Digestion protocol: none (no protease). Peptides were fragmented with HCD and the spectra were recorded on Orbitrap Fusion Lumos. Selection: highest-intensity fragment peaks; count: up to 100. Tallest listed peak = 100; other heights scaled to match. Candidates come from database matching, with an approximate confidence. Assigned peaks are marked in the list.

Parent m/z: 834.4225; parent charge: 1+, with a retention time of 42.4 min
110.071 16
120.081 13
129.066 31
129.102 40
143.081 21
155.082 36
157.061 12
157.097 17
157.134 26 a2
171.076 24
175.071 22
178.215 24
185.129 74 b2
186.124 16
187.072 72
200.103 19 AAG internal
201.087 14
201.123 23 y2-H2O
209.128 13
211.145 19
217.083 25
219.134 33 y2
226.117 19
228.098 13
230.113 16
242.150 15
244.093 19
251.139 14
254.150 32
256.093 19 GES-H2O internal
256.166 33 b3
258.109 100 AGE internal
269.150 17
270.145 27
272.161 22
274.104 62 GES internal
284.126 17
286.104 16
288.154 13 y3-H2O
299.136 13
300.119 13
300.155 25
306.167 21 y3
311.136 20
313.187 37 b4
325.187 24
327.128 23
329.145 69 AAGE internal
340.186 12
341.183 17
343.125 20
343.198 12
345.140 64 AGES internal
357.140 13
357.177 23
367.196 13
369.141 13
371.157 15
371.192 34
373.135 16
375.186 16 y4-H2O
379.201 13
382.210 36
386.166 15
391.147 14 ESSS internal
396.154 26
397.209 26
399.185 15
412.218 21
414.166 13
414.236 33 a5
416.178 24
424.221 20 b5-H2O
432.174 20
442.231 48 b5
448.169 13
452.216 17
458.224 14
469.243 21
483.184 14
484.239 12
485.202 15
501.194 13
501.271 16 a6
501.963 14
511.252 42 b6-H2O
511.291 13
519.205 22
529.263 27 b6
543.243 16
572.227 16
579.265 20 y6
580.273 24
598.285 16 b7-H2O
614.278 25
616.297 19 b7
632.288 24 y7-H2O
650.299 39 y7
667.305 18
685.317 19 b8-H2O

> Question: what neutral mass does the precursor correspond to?
Evaluating 1 × (m/z − 1.00728) gives 833.415 Da.

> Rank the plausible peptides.
LAAGESSSL (98%)

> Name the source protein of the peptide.
CREB3 regulatory factor (CREBRF, Q8IUR6), residues 311 to 319.

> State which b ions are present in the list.
b2, b3, b4, b5, b6 and b7.